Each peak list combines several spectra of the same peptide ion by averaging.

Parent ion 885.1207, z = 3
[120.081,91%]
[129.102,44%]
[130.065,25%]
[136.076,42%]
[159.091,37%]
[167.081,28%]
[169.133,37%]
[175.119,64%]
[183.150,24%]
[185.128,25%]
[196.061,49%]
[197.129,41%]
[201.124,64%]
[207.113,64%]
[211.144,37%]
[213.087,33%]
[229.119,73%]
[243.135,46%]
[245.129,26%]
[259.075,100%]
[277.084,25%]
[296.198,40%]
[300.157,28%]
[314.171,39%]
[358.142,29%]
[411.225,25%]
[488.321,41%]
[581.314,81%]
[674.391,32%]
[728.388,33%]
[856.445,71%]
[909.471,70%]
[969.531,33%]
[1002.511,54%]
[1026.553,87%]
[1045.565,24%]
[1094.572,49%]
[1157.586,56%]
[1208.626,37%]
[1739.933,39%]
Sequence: E(pyro)M(ox)VEALNLPVVSSLM(ox)GLGAFPATHR (90%)
PTMs: cyclisation to pyroglutamate on E1, oxidation on M2 and oxidation on M15
Monoisotopic mass: 2652.3404 Da
Matched intensity: 44%
Bonds covered: 10 of 24
Order not fixed by the main ion series: E1-M2, E4-V10, V11-M15, G18-A19, P21-A22, T23-H24
Peak labels: 259.075 = b2+, 120.081 = immonium F, 1026.553 = y10+, 581.314 = y5+, 856.445 = y8+, 175.119 = y1+, 207.113 = y3++, 1094.572 = b10+, 296.198 = internal-PVV, 314.171 = internal-EAL, 728.388 = y6+, 969.531 = y9+, 358.142 = b3+, 300.157 = internal-VEA

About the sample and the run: The specimen is from Escherichia coli. Precursor fragmentation: HCD.